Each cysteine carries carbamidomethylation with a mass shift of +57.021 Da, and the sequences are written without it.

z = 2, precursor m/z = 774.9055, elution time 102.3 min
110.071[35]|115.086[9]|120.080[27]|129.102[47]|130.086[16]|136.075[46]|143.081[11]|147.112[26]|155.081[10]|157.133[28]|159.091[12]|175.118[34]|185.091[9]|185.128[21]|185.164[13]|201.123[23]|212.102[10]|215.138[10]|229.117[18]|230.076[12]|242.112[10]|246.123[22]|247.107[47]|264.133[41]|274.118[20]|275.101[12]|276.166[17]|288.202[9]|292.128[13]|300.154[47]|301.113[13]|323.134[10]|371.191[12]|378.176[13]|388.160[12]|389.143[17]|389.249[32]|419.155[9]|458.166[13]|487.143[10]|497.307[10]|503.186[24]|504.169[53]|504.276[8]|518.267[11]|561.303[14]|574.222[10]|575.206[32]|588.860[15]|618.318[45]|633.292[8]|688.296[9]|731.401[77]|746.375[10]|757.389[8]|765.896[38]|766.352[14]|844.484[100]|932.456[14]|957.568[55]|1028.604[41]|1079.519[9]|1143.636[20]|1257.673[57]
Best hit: QYNDALLINDTLR, 0.99
Molecular formula: C67H109N19O23 | Calculated monoisotopic mass: 1547.7944 Da | Matched intensity: 64% | Bonds covered: 11 of 12 | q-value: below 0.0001 | Protein's organism: Sparus aurata | Residues the ladder does not order: Q1-Y2
Matched peaks:
175.12,y1
288.20,y2
389.25,y3
504.28,y4
618.32,y5
731.40,y6
844.48,y7
957.57,y8
1028.60,y9
1143.64,y10
1257.67,y11
292.13,b2
274.12,b2-H2O
275.10,b2-NH3
388.16,b3-H2O
389.14,b3-NH3
503.19,b4-H2O
504.17,b4-NH3
574.22,b5-H2O
575.21,b5-NH3
688.30,b6-NH3
264.13,a2
378.18,a3
765.90,parent-H2O++
157.13,int AL-CO
185.13,int AL
215.14,int TL
230.08,int ND
300.15,int DAL
301.11,int NDA
136.08,immonium Y

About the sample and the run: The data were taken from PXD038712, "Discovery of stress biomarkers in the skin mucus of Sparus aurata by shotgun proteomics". The biological source of the sample is Sparus aurata. Conditions of this sample: material: skin mucus; treatment: hypoxia. Cleavage enzyme: trypsin. These spectra were measured on Q Exactive.